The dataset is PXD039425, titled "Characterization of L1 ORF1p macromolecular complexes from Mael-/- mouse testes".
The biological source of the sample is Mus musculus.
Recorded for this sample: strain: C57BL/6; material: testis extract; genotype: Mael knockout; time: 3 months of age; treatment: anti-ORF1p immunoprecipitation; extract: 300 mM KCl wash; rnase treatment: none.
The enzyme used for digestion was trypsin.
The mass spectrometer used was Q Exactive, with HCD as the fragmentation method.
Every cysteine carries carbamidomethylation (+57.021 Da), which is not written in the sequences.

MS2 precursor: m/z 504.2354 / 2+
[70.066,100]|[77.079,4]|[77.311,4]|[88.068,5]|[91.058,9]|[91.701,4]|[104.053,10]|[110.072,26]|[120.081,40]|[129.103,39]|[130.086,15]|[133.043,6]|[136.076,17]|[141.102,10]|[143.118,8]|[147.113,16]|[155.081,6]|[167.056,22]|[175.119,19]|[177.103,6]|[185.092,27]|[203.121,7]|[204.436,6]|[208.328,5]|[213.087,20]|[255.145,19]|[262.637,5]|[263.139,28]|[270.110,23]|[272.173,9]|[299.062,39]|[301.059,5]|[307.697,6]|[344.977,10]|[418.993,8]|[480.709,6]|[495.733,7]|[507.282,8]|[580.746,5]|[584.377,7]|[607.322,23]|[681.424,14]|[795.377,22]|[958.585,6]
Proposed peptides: {"DPGMTSFPR": "95%"}
Modifications: none
Explained intensity: 47%
From protein: Decreased expression in renal and prostate cancer protein (Derpc, P0CG14)
Organism: Mus musculus
Order taken from the database: D1-P2, T5-F7
What each peak is: 175.12 is y1 +R, 272.17 is y2 +P, 607.32 is y5 +TSF, 795.38 is y7 +GM, 213.09 is b2 +DP, 270.11 is b3 +G, 255.15 is y2-NH3, 185.09 is a2, 155.08 is int. PG, 70.07 is P immonium, 104.05 is M immonium, 120.08 is F immonium